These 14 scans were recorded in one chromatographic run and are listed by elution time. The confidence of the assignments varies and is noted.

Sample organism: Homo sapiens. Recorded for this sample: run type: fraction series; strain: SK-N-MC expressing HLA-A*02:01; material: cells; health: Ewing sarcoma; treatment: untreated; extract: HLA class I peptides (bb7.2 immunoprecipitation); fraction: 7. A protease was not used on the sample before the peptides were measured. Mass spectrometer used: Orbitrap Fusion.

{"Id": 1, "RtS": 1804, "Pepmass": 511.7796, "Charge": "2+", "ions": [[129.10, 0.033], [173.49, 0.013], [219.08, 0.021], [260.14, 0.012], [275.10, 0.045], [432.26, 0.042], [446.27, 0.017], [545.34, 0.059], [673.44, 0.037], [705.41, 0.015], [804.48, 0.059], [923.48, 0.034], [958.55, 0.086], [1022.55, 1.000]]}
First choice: AM(ox)MKIGTRV (90%)
Mass error: +3.3 ppm
Neutral mass: 1021.545 Da
Ions assigned: 219.08 -> b2, 432.26 -> y4, 545.34 -> y5, 673.44 -> y6, 804.48 -> y7, 1022.55 -> parent

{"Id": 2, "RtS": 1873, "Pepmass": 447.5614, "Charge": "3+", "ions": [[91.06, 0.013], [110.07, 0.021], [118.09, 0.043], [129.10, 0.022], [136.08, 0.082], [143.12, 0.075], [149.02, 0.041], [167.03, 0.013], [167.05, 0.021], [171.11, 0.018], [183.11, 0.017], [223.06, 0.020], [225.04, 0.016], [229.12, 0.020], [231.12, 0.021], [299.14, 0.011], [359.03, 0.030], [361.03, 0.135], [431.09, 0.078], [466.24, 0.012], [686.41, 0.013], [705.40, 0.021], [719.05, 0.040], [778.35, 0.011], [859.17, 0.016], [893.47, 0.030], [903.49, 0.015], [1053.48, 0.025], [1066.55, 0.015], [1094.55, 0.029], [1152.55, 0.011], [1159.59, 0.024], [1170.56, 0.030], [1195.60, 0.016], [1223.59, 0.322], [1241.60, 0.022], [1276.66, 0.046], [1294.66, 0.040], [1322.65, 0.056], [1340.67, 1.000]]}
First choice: GLM(ox)KGKHYYEV (90%)
Mass error: +2.2 ppm
Neutral mass: 1339.662 Da
Ions assigned: 110.07 -> H immonium, 118.09 -> y1, 136.08 -> Y immonium, 143.12 -> a2, 171.11 -> b2, 229.12 -> y2-H2O, 466.24 -> b8²⁺, 1066.55 -> a9, 1094.55 -> b9, 1152.55 -> y9-H2O, 1159.59 -> b10-CH4SO, 1170.56 -> y9, 1195.60 -> a10, 1223.59 -> b10, 1340.67 -> parent

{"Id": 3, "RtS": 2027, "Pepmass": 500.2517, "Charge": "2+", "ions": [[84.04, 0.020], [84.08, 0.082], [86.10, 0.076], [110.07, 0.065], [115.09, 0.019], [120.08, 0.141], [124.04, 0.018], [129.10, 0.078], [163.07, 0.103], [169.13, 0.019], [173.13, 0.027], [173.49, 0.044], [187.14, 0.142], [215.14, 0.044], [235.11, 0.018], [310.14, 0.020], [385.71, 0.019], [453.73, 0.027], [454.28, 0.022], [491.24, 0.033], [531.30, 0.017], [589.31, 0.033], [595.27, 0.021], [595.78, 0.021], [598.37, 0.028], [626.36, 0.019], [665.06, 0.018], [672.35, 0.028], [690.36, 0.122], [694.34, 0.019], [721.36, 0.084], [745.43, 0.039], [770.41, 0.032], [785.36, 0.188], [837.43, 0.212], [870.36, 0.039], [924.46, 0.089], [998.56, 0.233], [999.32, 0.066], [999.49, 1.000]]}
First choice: TLM(ox)RATFSG (99%)
Mass error: +3.3 ppm
Neutral mass: 998.489 Da
Ions assigned: 86.10 -> L/I immonium, 120.08 -> F immonium, 163.07 -> y2, 187.14 -> a2, 215.14 -> b2, 310.14 -> y3, 453.73 -> b8-H2O²⁺, 454.28 -> b4-CH4SO, 491.24 -> parent-H2O²⁺, 589.31 -> b5, 626.36 -> b6-CH4SO, 672.35 -> b6-H2O, 690.36 -> b6, 721.36 -> y7-CH4SO, 785.36 -> y7, 837.43 -> b7, 924.46 -> b8, 999.49 -> parent

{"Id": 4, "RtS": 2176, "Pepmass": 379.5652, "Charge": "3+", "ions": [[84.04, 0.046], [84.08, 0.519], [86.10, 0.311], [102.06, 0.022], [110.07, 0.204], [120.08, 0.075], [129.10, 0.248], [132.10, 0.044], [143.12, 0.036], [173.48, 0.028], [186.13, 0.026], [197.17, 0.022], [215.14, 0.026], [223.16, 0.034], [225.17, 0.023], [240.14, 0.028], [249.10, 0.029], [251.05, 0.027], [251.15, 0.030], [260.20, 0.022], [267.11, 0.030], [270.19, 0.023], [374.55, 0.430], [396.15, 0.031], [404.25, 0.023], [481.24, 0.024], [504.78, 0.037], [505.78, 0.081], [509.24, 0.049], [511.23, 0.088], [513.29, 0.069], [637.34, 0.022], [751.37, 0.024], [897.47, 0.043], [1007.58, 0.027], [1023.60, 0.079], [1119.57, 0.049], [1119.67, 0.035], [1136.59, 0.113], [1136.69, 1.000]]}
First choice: RLFSTKGKSL (90%)
Mass error: +2.1 ppm
Neutral mass: 1135.674 Da
Ions assigned: 84.08 -> K-NH3 immonium, 86.10 -> L/I immonium, 120.08 -> F immonium, 132.10 -> y1, 270.19 -> b2, 404.25 -> y4

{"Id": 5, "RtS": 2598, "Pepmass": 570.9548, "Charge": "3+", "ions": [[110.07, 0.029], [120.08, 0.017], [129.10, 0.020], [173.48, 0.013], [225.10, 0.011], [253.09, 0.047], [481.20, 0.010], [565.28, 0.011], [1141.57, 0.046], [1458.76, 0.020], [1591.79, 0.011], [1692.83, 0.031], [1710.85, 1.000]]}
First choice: DHLDIDHNKKIDFT (60%)
Neutral mass: 1709.843 Da
Ions assigned: 110.07 -> H immonium, 120.08 -> F immonium, 225.10 -> a2, 253.09 -> b2, 481.20 -> b4, 565.28 -> parent-NH3³⁺, 1458.76 -> y12, 1591.79 -> b13, 1710.85 -> parent

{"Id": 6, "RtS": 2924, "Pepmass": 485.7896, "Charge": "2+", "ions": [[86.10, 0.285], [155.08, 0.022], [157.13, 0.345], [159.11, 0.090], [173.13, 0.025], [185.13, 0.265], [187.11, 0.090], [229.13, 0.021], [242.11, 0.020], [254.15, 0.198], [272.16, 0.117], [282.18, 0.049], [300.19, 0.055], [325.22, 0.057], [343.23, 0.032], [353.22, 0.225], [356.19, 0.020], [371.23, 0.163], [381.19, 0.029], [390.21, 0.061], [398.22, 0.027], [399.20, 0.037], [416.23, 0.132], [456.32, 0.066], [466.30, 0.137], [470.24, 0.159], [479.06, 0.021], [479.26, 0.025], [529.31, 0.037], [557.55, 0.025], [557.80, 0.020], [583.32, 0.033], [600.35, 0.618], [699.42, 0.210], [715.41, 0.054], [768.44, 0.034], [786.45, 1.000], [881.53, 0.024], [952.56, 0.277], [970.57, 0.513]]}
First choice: ALSVLPGSRA (99%)
Mass error: +4.0 ppm
Neutral mass: 969.565 Da
Ions assigned: 86.10 -> L/I immonium, 155.08 -> internal PG, 157.13 -> a2, 159.11 -> internal SV-CO, 185.13 -> b2, 187.11 -> internal SV, 229.13 -> y2-NH3, 242.11 -> internal PGS, 254.15 -> b3-H2O, 272.16 -> b3, 282.18 -> internal LSV-H2O, 300.19 -> internal LSV, 343.23 -> a4, 353.22 -> b4-H2O, 371.23 -> b4, 390.21 -> y4, 398.22 -> internal PGSR, 466.30 -> b5-H2O, 470.24 -> y5-NH3, 583.32 -> y6-NH3, 600.35 -> y6, 699.42 -> y7, 768.44 -> y8-H2O, 786.45 -> y8, 881.53 -> b9, 970.57 -> parent

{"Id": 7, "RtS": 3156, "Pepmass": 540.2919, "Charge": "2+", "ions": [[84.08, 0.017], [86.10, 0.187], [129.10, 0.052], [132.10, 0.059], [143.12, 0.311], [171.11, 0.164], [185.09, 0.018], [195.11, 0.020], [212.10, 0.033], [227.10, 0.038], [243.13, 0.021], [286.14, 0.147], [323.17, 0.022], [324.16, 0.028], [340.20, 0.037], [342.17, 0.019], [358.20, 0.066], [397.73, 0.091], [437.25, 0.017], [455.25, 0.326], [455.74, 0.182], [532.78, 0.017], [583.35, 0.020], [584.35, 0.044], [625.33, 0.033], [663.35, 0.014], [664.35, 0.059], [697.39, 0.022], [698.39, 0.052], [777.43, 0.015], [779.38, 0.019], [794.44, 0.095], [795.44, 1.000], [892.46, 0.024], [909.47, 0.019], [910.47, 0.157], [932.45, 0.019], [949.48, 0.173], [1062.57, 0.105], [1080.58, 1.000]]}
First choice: GLDPNKPPEL (99%)
Mass error: +3.1 ppm
Neutral mass: 1078.569 Da
Ions assigned: 84.08 -> K-NH3 immonium, 86.10 -> L/I immonium, 132.10 -> y1, 143.12 -> a2, 171.11 -> b2, 243.13 -> y2-H2O, 286.14 -> b3, 324.16 -> internal PPE, 340.20 -> internal PNK, 358.20 -> y3, 397.73 -> y7²⁺, 437.25 -> internal PNKP, 455.25 -> y4, 583.35 -> y5, 625.33 -> b6, 663.35 -> internal PNKPPE, 697.39 -> y6, 794.44 -> y7, 909.47 -> y8

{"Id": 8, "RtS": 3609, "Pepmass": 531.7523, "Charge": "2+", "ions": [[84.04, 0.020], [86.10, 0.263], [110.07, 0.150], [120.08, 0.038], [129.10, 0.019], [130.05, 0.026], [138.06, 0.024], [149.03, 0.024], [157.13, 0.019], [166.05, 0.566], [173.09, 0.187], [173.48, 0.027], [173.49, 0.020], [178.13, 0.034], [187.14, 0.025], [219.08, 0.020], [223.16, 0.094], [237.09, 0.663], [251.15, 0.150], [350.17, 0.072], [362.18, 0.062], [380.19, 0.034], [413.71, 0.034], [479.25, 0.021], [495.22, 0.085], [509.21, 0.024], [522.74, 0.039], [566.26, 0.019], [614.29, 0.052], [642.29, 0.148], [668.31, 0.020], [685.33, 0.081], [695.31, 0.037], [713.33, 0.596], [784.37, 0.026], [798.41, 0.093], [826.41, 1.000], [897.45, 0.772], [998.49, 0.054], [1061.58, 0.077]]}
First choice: HLEDFAIAM(ox) (99%)
Mass error: +4.6 ppm
Neutral mass: 1061.490 Da
Ions assigned: 84.04 -> E-H2O immonium, 86.10 -> L/I immonium, 110.07 -> H immonium, 120.08 -> F immonium, 166.05 -> y1, 173.09 -> y2-CH4SO, 219.08 -> y2-H2O, 223.16 -> a2, 237.09 -> y2, 251.15 -> b2, 350.17 -> y3, 362.18 -> b3-H2O, 380.19 -> b3, 413.71 -> b7²⁺, 495.22 -> b4, 522.74 -> parent-H2O²⁺, 614.29 -> a5, 642.29 -> b5, 685.33 -> a6, 695.31 -> b6-H2O, 713.33 -> b6, 798.41 -> a7, 826.41 -> b7, 897.45 -> b8

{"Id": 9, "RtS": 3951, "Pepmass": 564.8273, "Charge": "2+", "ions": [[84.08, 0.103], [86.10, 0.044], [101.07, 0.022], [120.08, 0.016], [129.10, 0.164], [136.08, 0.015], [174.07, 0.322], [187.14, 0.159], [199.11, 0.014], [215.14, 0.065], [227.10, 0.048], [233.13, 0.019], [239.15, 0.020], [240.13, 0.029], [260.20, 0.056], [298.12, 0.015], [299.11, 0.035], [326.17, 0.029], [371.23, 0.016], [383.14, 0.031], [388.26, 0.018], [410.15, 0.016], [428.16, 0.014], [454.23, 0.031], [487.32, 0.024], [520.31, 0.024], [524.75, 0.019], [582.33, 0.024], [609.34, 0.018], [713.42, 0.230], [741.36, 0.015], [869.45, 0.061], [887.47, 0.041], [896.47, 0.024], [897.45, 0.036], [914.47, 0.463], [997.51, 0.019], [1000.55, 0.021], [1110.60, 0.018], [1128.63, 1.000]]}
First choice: KLYGFPYKI (90%)
Mass error: +1.9 ppm
Neutral mass: 1127.640 Da
Ions assigned: 84.08 -> K-NH3 immonium, 86.10 -> L/I immonium, 120.08 -> F immonium, 136.08 -> Y immonium, 260.20 -> y2, 520.31 -> y4, 609.34 -> b5, 869.45 -> b7, 887.47 -> y7, 1000.55 -> y8

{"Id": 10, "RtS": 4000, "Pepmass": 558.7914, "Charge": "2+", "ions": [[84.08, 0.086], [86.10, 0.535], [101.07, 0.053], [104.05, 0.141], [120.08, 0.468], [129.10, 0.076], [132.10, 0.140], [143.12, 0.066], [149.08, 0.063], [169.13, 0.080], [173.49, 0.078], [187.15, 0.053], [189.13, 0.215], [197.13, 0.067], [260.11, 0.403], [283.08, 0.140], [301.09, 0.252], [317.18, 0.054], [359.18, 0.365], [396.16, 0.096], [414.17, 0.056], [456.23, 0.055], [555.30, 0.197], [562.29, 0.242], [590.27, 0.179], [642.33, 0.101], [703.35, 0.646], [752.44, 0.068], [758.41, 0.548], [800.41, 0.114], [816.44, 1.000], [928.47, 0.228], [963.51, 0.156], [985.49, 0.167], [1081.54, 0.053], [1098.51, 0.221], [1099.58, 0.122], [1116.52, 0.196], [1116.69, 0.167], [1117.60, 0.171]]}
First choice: MQVPVSGTQGL (99%)
Mass error: +3.4 ppm
Neutral mass: 1115.568 Da
Ions assigned: 86.10 -> L/I immonium, 101.07 -> Q immonium, 104.05 -> M immonium, 132.10 -> y1, 169.13 -> internal VP-CO, 189.13 -> y2, 197.13 -> internal VP, 260.11 -> b2, 317.18 -> y3, 359.18 -> b3, 456.23 -> b4, 555.30 -> b5, 562.29 -> y6, 642.33 -> b6, 758.41 -> y8, 800.41 -> b8, 928.47 -> b9, 985.49 -> b10

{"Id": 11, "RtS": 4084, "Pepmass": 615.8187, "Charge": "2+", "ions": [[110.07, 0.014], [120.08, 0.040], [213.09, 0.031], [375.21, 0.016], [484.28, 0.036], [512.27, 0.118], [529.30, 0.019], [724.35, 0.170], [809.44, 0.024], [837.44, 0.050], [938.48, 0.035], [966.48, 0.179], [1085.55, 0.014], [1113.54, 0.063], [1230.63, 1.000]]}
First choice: RAFHPDLEFV (99%)
Mass error: +2.9 ppm
Neutral mass: 1229.623 Da
Ions assigned: 110.07 -> H immonium, 120.08 -> F immonium, 375.21 -> b3, 484.28 -> a4, 512.27 -> b4, 724.35 -> b6, 809.44 -> a7, 837.44 -> b7, 938.48 -> a8, 966.48 -> b8, 1085.55 -> a9, 1113.54 -> b9, 1230.63 -> parent

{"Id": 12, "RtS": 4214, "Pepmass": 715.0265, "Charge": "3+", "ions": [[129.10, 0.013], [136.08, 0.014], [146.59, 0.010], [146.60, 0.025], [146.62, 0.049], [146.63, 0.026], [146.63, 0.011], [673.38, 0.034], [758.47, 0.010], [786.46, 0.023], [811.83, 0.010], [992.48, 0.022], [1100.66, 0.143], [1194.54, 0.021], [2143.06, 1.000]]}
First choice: RLFQQIYSDGSDEVKRAM (60%)
Neutral mass: 2142.058 Da
Ions assigned: 136.08 -> Y immonium, 673.38 -> b5, 758.47 -> a6, 786.46 -> b6, 992.48 -> y9, 1194.54 -> y11, 2143.06 -> parent

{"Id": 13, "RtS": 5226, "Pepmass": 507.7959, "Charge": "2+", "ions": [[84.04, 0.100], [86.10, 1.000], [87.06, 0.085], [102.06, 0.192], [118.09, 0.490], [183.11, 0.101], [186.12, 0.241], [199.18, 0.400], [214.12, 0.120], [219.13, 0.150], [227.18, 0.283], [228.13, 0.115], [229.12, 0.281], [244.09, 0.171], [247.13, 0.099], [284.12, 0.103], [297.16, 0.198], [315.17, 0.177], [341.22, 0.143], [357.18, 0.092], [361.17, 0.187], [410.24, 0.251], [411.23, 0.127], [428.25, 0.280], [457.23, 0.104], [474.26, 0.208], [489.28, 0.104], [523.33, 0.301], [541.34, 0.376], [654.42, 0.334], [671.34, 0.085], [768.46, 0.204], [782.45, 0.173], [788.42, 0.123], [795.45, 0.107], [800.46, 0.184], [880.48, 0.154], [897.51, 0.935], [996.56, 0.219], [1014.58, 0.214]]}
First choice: IINSILNEV (99%)
Mass error: +1.5 ppm
Neutral mass: 1013.577 Da
Ions assigned: 84.04 -> E-H2O immonium, 86.10 -> L/I immonium, 87.06 -> N immonium, 102.06 -> E immonium, 118.09 -> y1, 199.18 -> a2, 227.18 -> b2, 228.13 -> internal IN, 229.12 -> y2-H2O, 244.09 -> internal NE, 247.13 -> y2, 297.16 -> internal INS-H2O, 315.17 -> internal INS, 341.22 -> b3, 357.18 -> internal LNE, 361.17 -> y3, 410.24 -> b4-H2O, 411.23 -> b4-NH3, 428.25 -> b4, 457.23 -> y4-NH3, 474.26 -> y4, 523.33 -> b5-H2O, 541.34 -> b5, 654.42 -> b6, 768.46 -> b7, 788.42 -> y7, 880.48 -> b8-NH3, 897.51 -> b8

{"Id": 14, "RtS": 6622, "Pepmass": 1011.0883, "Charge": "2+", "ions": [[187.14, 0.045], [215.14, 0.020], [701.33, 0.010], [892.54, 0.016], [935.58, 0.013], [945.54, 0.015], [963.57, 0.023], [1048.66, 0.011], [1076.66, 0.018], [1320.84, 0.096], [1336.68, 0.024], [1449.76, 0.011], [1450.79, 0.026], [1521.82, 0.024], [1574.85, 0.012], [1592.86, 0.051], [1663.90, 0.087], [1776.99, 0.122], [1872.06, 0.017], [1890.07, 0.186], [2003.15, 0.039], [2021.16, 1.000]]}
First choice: TILDEEPIVNRGLAAALLL (90%)
Mass error: +2.6 ppm
Neutral mass: 2020.162 Da
Ions assigned: 187.14 -> a2, 215.14 -> b2, 701.33 -> b6, 945.54 -> b18²⁺, 1320.84 -> y13, 1450.79 -> b13, 1521.82 -> b14, 1574.85 -> b15-H2O, 1592.86 -> b15, 1663.90 -> b16, 1776.99 -> b17, 1872.06 -> b18-H2O, 1890.07 -> b18, 2021.16 -> parent